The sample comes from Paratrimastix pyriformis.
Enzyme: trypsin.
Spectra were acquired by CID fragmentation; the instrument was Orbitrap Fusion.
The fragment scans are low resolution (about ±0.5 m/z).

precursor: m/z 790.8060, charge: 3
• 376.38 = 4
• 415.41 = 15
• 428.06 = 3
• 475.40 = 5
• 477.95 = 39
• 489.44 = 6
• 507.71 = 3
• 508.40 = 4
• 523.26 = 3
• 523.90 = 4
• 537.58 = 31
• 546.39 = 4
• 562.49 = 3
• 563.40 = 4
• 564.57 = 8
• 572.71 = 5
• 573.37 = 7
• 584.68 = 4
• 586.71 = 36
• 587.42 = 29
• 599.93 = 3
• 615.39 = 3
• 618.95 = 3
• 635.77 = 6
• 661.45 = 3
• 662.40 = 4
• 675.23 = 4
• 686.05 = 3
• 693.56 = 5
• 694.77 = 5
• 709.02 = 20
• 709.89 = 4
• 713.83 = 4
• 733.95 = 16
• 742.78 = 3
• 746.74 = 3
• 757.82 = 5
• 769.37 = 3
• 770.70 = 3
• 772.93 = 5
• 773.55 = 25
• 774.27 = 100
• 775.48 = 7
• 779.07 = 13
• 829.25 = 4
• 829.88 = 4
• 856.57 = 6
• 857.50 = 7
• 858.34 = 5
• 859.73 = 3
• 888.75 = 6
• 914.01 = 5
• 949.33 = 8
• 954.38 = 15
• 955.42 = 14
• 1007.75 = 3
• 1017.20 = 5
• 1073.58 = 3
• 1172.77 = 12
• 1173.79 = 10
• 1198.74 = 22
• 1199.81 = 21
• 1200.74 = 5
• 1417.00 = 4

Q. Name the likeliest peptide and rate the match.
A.
1. (tmt)-K(tmt)LEPFVPFPPVPEFLR - high

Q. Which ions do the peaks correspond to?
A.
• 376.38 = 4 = n/a
• 415.41 = 15 = b3 2+
• 428.06 = 3 = n/a
• 475.40 = 5 = n/a
• 477.95 = 39 = y8 2+
• 489.44 = 6 = n/a
• 507.71 = 3 = n/a
• 508.40 = 4 = n/a
• 523.26 = 3 = n/a
• 523.90 = 4 = n/a
• 537.58 = 31 = b5 2+
• 546.39 = 4 = y4-H2O
• 562.49 = 3 = n/a
• 563.40 = 4 = n/a
• 564.57 = 8 = n/a
• 572.71 = 5 = n/a
• 573.37 = 7 = n/a
• 584.68 = 4 = n/a
• 586.71 = 36 = b6 2+
• 587.42 = 29 = b1
• 599.93 = 3 = y10 2+
• 615.39 = 3 = n/a
• 618.95 = 3 = n/a
• 635.77 = 6 = n/a
• 661.45 = 3 = y5
• 662.40 = 4 = n/a
• 675.23 = 4 = n/a
• 686.05 = 3 = n/a
• 693.56 = 5 = n/a
• 694.77 = 5 = n/a
• 709.02 = 20 = b8 2+
• 709.89 = 4 = n/a
• 713.83 = 4 = n/a
• 733.95 = 16 = n/a
• 742.78 = 3 = n/a
• 746.74 = 3 = n/a
• 757.82 = 5 = n/a
• 769.37 = 3 = n/a
• 770.70 = 3 = n/a
• 772.93 = 5 = n/a
• 773.55 = 25 = n/a
• 774.27 = 100 = n/a
• 775.48 = 7 = n/a
• 779.07 = 13 = n/a
• 829.25 = 4 = n/a
• 829.88 = 4 = n/a
• 856.57 = 6 = n/a
• 857.50 = 7 = y7
• 858.34 = 5 = y7 M+1
• 859.73 = 3 = n/a
• 888.75 = 6 = n/a
• 914.01 = 5 = n/a
• 949.33 = 8 = n/a
• 954.38 = 15 = y8
• 955.42 = 14 = n/a
• 1007.75 = 3 = n/a
• 1017.20 = 5 = n/a
• 1073.58 = 3 = n/a
• 1172.77 = 12 = b6
• 1173.79 = 10 = b6 M+1
• 1198.74 = 22 = y10
• 1199.81 = 21 = n/a
• 1200.74 = 5 = n/a
• 1417.00 = 4 = b8

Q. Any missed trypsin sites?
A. 1 in total, after K1.

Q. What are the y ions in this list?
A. y5, y7, y8 and y10.

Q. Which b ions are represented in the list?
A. b1, b3, b5, b6 and b8.

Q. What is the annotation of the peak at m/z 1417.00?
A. m/z 1417.00 corresponds to b8, i.e. the first 8 residues (KLEPFVPF), charge 1+.